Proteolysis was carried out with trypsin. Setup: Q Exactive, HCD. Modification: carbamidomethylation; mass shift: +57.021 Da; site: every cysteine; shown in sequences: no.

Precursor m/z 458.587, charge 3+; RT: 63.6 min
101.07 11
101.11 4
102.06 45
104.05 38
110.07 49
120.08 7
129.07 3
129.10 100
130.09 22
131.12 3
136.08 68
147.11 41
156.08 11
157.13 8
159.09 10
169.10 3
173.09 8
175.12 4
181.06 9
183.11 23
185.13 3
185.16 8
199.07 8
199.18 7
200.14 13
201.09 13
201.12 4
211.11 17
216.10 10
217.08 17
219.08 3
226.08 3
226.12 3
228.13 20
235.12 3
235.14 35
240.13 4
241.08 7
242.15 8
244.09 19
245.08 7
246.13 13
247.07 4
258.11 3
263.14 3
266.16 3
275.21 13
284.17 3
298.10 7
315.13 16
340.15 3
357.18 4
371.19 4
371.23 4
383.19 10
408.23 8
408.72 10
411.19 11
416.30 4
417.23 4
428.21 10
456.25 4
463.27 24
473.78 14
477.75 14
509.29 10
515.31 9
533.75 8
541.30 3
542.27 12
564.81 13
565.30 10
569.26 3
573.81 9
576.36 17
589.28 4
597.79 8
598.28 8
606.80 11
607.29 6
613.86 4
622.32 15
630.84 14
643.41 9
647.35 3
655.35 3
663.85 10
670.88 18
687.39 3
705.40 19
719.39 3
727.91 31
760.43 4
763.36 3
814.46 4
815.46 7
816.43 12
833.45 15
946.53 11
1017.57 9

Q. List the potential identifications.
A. LNEALQELGMKK
Posterior probability: 99%
Alternatives: none in contention

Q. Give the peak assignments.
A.
y_1 +K 147.11
y_2 +K 275.21
y_4 +GM 463.27
y_5 +L 576.36
y_6 +E 705.40
y_7 +Q 833.45
y_7++ 417.23
y_8 +L 946.53
y_8++ 473.78
y_9 +A 1017.57
y_9++ 509.29
y_10++ +E 573.81
y_11++ +N 630.84
b_2 +LN 228.13
b_3 +E 357.18
b_4 +A 428.21
b_5 +L 541.30
y_1-H2O 129.10
y_1-NH3 130.09
y_6-H2O 687.39
y_7-NH3 816.43
y_7-H2O++ 408.23
y_7-NH3++ 408.72
y_10-H2O++ 564.81
y_10-NH3++ 565.30
y_11-NH3++ 622.32
b_2-NH3 211.11
b_3-NH3 340.15
b_4-NH3 411.19
a_2 200.14
internal-NEA 315.13
internal-LQE 371.19
Imm-Q 101.07
Imm-K 101.11
Imm-E 102.06
Imm-M 104.05

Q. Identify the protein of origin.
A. Serpin domain-containing protein (NEMVEDRAFT_v1g122048, A7SKW7), residues 274 to 285.

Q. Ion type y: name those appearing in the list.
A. y1, y2, y4, y5, y6, y7, y8, y9, y10 and y11.